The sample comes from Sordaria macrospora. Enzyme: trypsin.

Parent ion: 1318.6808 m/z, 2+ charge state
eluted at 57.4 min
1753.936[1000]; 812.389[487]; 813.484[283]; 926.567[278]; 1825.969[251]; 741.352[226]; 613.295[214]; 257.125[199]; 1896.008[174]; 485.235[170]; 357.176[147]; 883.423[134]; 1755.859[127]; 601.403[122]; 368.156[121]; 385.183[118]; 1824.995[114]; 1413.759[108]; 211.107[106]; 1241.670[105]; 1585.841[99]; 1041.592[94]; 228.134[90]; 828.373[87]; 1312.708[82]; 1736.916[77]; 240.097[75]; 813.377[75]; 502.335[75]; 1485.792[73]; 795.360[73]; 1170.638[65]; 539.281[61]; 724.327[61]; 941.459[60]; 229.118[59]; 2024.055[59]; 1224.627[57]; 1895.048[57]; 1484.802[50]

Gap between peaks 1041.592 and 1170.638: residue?
The difference is 129.046, which corresponds to glutamate (E), residue mass 129.043.

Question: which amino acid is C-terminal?
Lysine [K].

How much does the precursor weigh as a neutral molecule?
2635.347 Da, i.e. (m/z − 1.00728) × 2.

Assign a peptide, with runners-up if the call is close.
(+42.01)-SVQQQQAAPATATAAEDLPDVNIKK, probability 0.99

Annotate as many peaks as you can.
y17 = 1753.936; b7 = 812.389; y7 = 813.484; y8 = 926.567; b6 = 741.352; b5 = 613.295; internal QQ = 257.125; y19 = 1896.008; b4 = 485.235; b3 = 357.176; b8 = 883.423; y5 = 601.403; internal QQQ = 385.183; y13 = 1413.759; b2-H2O = 211.107; y11 = 1241.670; y15 = 1585.841; y9 = 1041.592; internal VQ = 228.134; y12 = 1312.708; y17-NH3 = 1736.916; y4 = 502.335; b7-NH3 = 795.360; y10 = 1170.638; internal PDVNI = 539.281; b6-NH3 = 724.327; b2 = 229.118; y20 = 2024.055; y14 = 1484.802